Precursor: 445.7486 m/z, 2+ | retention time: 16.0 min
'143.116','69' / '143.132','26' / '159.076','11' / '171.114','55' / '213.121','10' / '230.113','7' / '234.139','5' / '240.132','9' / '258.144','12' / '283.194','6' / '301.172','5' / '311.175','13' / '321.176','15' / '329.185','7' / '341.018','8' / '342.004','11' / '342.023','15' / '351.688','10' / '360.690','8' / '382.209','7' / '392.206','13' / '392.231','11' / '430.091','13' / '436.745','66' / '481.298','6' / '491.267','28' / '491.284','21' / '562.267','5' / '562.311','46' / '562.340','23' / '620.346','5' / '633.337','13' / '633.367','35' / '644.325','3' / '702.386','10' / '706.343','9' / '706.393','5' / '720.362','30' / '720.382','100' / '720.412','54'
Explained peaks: y3 at 321.18, y4 at 392.21, y5 at 491.28, y6 at 562.31, y7 at 633.37, y8 at 720.38, b2 at 171.11, b3 at 258.14, b4 at 329.19, y8-H2O at 702.39, y8-H2O(2+) at 351.69, b3-H2O at 240.13, b4-H2O at 311.18, b5-H2O at 382.21, a2 at 143.12, precursor-H2O(2+) at 436.75, int(SA) at 159.08, int(SAA) at 230.11
Shortlist: {"GLSAAVASSK": 0.99}
Modifications: none
Chemical formula: C37H67N11O14
Calculated mass: 889.4869 Da
Precursor mass error: -4.8 ppm
Share of listed intensity explained: 63%
Bond coverage: 6 of 9
Species: Opisthorchis viverrini

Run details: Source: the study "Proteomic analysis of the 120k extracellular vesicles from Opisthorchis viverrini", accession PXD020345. Species of origin: Opisthorchis viverrini. Proteins were digested with trypsin. The mass spectrometer was TripleTOF 6600.